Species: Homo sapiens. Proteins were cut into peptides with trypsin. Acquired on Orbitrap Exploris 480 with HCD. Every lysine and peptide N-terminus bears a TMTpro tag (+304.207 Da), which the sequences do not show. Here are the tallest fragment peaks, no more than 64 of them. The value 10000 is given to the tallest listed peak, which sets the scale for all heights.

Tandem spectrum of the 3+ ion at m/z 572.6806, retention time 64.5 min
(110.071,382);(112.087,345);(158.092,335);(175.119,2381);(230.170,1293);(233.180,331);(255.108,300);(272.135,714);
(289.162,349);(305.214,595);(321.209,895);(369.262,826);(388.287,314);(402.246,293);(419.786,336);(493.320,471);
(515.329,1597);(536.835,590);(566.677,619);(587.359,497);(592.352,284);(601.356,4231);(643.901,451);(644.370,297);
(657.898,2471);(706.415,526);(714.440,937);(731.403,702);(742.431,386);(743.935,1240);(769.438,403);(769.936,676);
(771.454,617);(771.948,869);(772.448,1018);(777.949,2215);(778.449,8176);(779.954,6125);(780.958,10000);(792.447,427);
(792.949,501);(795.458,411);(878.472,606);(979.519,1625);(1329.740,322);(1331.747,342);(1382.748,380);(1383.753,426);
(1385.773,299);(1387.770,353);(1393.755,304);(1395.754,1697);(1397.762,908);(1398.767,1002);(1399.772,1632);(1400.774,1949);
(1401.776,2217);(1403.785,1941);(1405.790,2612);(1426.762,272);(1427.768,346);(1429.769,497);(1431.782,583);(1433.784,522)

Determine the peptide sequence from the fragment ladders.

The precursor's neutral mass is 1715.020 Da, given m/z 572.6806 and charge 3+.

In the y series, reading runs from the C-terminus and begins at water plus a proton (19.018):
y1 175.119: +156.101 = R
y2 289.162: +114.043 = N
y3 402.246: +113.084 = L/I
y4 515.329: +113.083 = L/I
y5 644.370: +129.041 = E
y6 731.403: +87.033 = S
y7 878.472: +147.069 = F
y8 979.519: +101.047 = T
How far from the last y ion to MH+? 736.51 = K(+304.21) with the terminal +304.21

KTFSEILNR, calculated mass 1715.023 Da, is the peptide that was matched. Caveat: nothing in these steps tells L from I.

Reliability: 99%
Peak annotations: 112.087 -> immonium R-NH3, 158.092 -> y1-NH3+, 175.119 -> y1+, 272.135 -> y2-NH3+, 289.162 -> y2+, 305.214 -> tag ion, 369.262 -> b1++, 402.246 -> y3+, 419.786 -> b2++, 493.320 -> b3++, 515.329 -> y4+, 536.835 -> b4++, 566.677 -> precursor-H2O+++, 592.352 -> b5-H2O++, 601.356 -> b5++, 644.370 -> y5+, 657.898 -> b6++, 714.440 -> b7++, 731.403 -> y6+, 878.472 -> y7+, 979.519 -> y8+